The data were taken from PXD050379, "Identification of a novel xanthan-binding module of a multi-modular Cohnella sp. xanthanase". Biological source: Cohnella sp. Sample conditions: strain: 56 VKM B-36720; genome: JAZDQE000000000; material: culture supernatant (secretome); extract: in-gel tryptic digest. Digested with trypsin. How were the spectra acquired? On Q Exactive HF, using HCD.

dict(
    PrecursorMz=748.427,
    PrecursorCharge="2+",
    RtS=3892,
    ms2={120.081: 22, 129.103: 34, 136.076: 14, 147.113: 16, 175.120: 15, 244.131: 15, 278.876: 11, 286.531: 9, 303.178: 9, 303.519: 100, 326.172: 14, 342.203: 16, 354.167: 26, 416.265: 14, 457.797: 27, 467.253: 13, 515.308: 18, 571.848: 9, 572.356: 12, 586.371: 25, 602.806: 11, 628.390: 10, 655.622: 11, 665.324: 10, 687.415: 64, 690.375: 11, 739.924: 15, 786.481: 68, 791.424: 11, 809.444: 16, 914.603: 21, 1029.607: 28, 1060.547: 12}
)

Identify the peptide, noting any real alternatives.
[-17.0265]-QELLDKVTGLLAGR (0.99)

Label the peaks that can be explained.
y1 (175.120), internal DK (244.131), y3 (303.178), a3 (326.172), internal LLD (342.203), b3 (354.167), y4 (416.265), y9²⁺ (457.797), b4 (467.253), y10²⁺ (515.308), y11²⁺ (571.848), y6 (586.371), y12²⁺ (628.390), y7 (687.415), precursor-NH3²⁺ (739.924), y8 (786.481), b7-H2O (791.424), b7 (809.444), y10 (1029.607)

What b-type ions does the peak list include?
b3, b4 and b7.

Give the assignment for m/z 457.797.
Assignment for m/z 457.797: y9²⁺, i.e. the last 9 residues (KVTGLLAGR), charge 2+.